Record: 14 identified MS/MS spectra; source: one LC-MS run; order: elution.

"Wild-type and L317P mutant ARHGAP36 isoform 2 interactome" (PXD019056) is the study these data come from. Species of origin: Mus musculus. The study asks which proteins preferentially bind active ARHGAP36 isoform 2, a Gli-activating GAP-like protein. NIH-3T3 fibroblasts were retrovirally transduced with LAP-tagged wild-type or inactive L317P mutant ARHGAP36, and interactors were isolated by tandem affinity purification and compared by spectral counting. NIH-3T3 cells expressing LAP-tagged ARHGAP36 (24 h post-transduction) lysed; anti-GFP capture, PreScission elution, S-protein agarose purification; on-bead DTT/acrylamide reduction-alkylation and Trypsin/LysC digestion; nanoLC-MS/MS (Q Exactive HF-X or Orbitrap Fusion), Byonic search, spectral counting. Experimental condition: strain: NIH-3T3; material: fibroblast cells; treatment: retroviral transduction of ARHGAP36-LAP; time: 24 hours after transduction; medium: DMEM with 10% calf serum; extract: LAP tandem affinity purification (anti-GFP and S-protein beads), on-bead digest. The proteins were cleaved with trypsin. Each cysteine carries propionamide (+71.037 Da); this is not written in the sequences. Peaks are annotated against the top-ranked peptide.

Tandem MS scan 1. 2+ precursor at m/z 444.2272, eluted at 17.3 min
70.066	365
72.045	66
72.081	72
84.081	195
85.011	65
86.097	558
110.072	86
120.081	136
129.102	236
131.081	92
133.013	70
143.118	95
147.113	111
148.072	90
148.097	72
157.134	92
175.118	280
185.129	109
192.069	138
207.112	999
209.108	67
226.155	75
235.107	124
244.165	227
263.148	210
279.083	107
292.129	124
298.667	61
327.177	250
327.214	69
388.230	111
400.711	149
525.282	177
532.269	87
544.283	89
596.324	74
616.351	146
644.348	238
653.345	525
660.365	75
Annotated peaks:
207.112,a2+
653.345,y6+
175.118,y1+
327.177,y6++
263.148,y4++
400.711,y7++
120.081,immonium F
235.107,b2+
292.129,b3+
388.230,y3+
110.072,immonium H
596.324,y5+
72.081,immonium V
298.667,y5++
Ranking:
#1 SFGAHNVR 99%
Intensity explained: 46%

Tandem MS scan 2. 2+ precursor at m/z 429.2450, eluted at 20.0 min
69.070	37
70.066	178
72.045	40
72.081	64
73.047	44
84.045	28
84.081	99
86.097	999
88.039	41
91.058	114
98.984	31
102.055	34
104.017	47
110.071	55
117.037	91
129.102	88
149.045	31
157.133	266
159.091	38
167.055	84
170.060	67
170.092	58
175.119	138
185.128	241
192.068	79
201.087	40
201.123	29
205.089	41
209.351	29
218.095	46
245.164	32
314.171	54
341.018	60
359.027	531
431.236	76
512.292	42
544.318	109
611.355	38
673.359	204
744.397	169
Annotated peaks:
86.097,immonium L/I
157.133,a2+
185.128,b2+
673.359,y5+
744.397,y6+
175.119,y1+
544.318,y4+
431.236,y3+
314.171,b3+
201.087,internal-AE
102.055,immonium E
84.045,immonium E-H2O
Ranking:
#1 IAELQQR 99%
Intensity explained: 52%

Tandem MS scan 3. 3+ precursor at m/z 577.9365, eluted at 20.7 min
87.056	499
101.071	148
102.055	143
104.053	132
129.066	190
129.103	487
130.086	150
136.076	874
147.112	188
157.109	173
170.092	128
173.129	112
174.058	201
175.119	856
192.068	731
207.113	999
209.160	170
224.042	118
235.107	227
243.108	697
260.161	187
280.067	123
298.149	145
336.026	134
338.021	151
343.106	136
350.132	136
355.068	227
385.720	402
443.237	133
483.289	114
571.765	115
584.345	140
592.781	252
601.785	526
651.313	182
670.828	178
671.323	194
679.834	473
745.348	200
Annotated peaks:
175.119,y1+
243.108,b3+
601.785,y10++
87.056,immonium N
679.834,y12++
385.720,y6++
592.781,y10-H2O++
745.348,y13++
671.323,y12-NH3++
129.066,b2+
651.313,y11++
670.828,y12-H2O++
157.109,y1-H2O+
101.071,a2+
102.055,immonium E
443.237,y7++
104.053,immonium M
Ranking:
#1 AGNMGVGMEDGERPRR 99%
Intensity explained: 47%

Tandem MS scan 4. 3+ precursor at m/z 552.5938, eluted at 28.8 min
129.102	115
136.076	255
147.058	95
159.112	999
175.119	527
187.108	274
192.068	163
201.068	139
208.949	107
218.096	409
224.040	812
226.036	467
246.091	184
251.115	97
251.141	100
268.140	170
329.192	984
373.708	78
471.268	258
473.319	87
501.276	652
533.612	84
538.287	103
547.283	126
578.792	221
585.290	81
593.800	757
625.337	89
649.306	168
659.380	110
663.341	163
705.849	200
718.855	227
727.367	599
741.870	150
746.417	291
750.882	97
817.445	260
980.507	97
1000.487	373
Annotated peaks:
175.119,y1+
218.096,a2+
746.417,y7+
817.445,y8+
136.076,immonium Y
705.849,y13++
246.091,b2+
649.306,y12++
659.380,y6+
980.507,y9+
473.319,y4+
373.708,y7++
Ranking:
#1 ACLDDSYASGEGLKR 99%
Intensity explained: 24%

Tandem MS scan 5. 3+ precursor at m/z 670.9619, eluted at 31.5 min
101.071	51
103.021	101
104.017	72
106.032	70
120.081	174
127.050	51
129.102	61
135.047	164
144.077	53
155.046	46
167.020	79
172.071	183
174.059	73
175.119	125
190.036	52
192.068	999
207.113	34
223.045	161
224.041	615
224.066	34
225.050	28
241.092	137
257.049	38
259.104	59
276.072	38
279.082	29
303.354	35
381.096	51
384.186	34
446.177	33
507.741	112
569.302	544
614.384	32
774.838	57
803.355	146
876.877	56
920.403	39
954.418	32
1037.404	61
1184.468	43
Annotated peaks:
569.302,y5+
172.071,b2+
120.081,immonium F
803.355,y14++
241.092,b3-H2O+
175.119,y1+
507.741,y8++
259.104,b3+
774.838,y13++
144.077,a2+
155.046,b2-NH3+
920.403,y16++
384.186,y3-NH3+
446.177,internal-DCR
Ranking:
#1 NGSFGGTFNDCRDPAPER 90%
Intensity explained: 36%

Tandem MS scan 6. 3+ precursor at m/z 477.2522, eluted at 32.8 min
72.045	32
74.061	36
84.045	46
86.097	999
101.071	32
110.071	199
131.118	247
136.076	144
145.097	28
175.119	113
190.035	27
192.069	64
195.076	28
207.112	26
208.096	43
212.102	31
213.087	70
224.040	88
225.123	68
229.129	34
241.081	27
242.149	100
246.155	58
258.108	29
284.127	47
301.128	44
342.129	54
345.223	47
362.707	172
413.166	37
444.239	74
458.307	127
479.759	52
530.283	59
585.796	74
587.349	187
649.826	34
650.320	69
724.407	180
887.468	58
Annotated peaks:
86.097,immonium L/I
110.071,immonium H
587.349,y5+
724.407,y6+
362.707,y6++
136.076,immonium Y
458.307,y4+
175.119,y1+
242.149,b2+
444.239,y7++
585.796,y10-H2O++
650.320,y11-NH3++
225.123,b2-NH3+
530.283,y9++
887.468,y7+
246.155,y2+
479.759,y8++
345.223,y3+
84.045,immonium E-H2O
301.128,internal-YH
74.061,immonium T
649.826,y11-H2O++
229.129,y2-NH3+
101.071,immonium Q
258.108,internal-QE
Ranking:
#1 LQETAYHELVAR 99%
Intensity explained: 78%

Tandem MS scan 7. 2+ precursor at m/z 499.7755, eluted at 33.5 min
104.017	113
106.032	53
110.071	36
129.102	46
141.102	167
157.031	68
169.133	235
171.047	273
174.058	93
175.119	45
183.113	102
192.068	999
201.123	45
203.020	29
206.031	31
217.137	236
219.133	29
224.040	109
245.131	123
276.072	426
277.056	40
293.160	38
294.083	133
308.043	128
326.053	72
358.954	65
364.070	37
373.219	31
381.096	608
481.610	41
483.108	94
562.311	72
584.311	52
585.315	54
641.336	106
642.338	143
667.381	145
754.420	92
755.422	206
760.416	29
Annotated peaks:
217.137,a2+
245.131,b2+
641.336,y6+
754.420,y7+
584.311,y5+
175.119,y1+
373.219,y3+
Ranking:
#1 LMLGPNPTR 90%
Intensity explained: 13%

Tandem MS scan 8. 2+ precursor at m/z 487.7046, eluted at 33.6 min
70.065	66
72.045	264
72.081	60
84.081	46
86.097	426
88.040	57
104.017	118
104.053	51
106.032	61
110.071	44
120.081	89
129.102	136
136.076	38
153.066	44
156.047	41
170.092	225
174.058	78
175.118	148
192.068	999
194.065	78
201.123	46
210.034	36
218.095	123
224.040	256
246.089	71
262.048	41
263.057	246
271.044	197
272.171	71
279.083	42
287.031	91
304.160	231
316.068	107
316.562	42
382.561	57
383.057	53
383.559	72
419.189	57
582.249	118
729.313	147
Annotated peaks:
304.160,y2+
175.118,y1+
729.313,y5+
218.095,a2+
582.249,y4+
120.081,immonium F
246.089,b2+
88.040,immonium D
419.189,y3+
104.053,immonium M
136.076,immonium Y
Ranking:
#1 NMFYDER 99%
Intensity explained: 22%

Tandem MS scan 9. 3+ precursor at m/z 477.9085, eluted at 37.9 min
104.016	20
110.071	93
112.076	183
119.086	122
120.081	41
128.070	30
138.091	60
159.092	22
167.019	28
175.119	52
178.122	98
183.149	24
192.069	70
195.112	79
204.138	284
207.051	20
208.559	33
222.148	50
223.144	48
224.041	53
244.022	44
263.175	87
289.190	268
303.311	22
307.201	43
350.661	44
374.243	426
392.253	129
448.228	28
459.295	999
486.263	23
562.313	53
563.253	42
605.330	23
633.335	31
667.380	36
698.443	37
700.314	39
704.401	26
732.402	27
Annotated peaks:
110.071,immonium H
175.119,y1+
350.661,y5++
563.253,y4+
120.081,immonium F
700.314,y5+
633.335,b5+
448.228,y3+
732.402,b6+
486.263,b4+
159.092,immonium W
Ranking:
#1 RLESFVHDSWR 90%
Intensity explained: 12%

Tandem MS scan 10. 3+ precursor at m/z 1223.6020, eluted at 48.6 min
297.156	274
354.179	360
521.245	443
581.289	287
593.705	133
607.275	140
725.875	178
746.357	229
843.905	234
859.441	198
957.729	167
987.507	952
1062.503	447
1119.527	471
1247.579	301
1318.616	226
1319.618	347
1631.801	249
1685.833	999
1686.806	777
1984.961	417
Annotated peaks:
1685.833,y18+
987.507,b11+
1119.527,y11+
1062.503,y10+
521.245,b6+
1319.618,y14+ 13C
1247.579,y13+
581.289,y5+
297.156,internal-PAQ
746.357,b9+
1318.616,y14+
859.441,b10+
Ranking:
#1 HGAPSAPGALQPLTSSSAGPAQPGNVAGAGPGPTEGFTEK 90%
Intensity explained: 66%

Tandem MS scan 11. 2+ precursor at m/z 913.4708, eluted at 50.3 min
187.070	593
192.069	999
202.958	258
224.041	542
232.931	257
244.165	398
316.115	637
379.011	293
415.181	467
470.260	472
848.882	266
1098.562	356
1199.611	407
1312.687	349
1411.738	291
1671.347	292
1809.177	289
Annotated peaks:
316.115,b3+
187.070,b2+
470.260,y4+
415.181,b4+
1199.611,y11+
244.165,y2+
1098.562,y10+
1312.687,y12+
1411.738,y13+
Ranking:
#1 GEEVVLTCQVGGLPEPK 99%
Intensity explained: 55%

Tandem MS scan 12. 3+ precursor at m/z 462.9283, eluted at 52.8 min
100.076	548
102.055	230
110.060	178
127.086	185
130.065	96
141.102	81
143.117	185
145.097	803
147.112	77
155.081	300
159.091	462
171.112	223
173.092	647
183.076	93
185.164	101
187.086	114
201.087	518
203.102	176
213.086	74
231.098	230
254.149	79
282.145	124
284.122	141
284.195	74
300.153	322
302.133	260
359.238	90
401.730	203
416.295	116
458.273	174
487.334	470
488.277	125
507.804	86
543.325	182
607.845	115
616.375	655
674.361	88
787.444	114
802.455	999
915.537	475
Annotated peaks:
802.455,y6+
145.097,a2+
616.375,y5+
173.092,b2+
201.087,internal-EA
915.537,y7+
487.334,y4+
159.091,immonium W
300.153,internal-EAV
155.081,b2-H2O+
302.133,b3+
102.055,immonium E
231.098,internal-TE
171.112,internal-AV
401.730,y6++
143.117,internal-AV-CO
543.325,y9++
203.102,internal-TE-CO
458.273,y7++
284.122,b3-H2O+
282.145,internal-EAV-H2O
416.295,y3+
607.845,y10++
183.076,internal-EA-H2O
507.804,y8++
147.112,y1+
213.086,internal-TE-H2O
284.195,internal-AVL
Ranking:
#1 ATEAVLWEALRK 99%
Intensity explained: 82%

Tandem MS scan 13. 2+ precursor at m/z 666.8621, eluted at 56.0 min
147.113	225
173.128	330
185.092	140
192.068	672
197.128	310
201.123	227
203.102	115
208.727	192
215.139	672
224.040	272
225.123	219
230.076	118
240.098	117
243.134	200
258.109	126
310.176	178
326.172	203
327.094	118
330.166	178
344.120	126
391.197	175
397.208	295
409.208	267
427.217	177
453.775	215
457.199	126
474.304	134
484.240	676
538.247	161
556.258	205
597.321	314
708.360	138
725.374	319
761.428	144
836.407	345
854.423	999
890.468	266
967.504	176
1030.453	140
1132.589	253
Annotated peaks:
173.128,a2+
890.468,y7+
1132.589,y9+
201.123,b2+
330.166,b3+
761.428,y6+
474.304,y4+
Ranking:
#1 SIELECLSIVR 90%
Intensity explained: 15%
Apparently also in the isolation window: ELTTEIDNNIEQISSYK, charge 3, m/z 666.33; its peaks: y1+ 147.113, b2+ 243.134, y2+ 310.176, y3+ 397.208, y4+ 484.240, y5+ 597.321, y7+ 854.423, y8+ 967.504

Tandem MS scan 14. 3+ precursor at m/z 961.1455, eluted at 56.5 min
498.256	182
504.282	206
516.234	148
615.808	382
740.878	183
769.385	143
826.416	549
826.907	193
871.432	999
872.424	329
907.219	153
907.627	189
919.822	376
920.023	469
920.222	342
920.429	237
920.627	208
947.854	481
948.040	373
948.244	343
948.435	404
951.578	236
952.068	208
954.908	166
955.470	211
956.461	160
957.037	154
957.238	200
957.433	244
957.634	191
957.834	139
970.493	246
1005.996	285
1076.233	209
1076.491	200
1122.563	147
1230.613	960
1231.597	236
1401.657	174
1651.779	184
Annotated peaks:
871.432,y8+
1230.613,y11+
826.416,b15++
615.808,y11++
1005.996,b18++
970.493,y9+
1231.597,y22-H2O++
955.470,precursor-NH3+++
504.282,b9++
1651.779,b15+
740.878,b13++
1401.657,y13+
956.461,b17++
516.234,b5+
769.385,b14++
Ranking:
#1 TTQANKHIIVACEGNPYVPVHFDASV 90%
Intensity explained: 44%